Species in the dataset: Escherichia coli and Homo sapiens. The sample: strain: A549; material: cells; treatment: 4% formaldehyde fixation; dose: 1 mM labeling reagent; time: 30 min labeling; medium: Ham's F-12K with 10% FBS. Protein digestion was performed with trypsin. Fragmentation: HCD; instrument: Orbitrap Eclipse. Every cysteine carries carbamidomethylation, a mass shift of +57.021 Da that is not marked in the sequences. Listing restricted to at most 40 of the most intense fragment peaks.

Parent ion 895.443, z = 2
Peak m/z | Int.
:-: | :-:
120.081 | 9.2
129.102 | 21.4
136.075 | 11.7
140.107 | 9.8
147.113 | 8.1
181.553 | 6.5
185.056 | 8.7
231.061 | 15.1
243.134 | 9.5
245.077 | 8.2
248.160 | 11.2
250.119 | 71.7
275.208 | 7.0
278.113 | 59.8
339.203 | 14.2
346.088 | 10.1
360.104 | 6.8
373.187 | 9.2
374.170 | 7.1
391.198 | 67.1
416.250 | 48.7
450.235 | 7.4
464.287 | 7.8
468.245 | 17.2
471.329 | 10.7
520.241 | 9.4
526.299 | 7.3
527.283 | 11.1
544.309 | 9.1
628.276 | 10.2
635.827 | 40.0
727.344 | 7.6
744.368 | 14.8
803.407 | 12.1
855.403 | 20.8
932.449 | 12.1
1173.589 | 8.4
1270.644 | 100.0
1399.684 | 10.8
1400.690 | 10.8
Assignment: NYLEPGK[Propionyl]ECVQPATK
Reliability: high
Molecular formula: C78H124N20O26S; Share of listed intensity explained: 81%; Bonds covered: 10 of 14; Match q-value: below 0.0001; Organism: Homo sapiens; Observed mass: 1788.871 Da
Labelled peaks: 129.102 -> y1-H2O+; 136.075 -> Y immonium; 147.113 -> y1+; 243.134 -> LE internal; 248.160 -> y2+; 250.119 -> a2+; 278.113 -> b2+; 339.203 -> PGK[Propionyl] internal; 373.187 -> b3-H2O+; 374.170 -> b3-NH3+; 391.198 -> b3+; 416.250 -> y4+; 468.245 -> EPGK[Propionyl] internal; 520.241 -> b4+; 526.299 -> y5-H2O+; 527.283 -> y5-NH3+; 544.309 -> y5+; 628.276 -> PGK[Propionyl]EC internal; 635.827 -> y11++; 727.344 -> b12-H2O++; 803.407 -> y7+; 932.449 -> y8+; 1173.589 -> y10+; 1270.644 -> y11+; 1399.684 -> y12+; 1400.690 -> y12+ 13C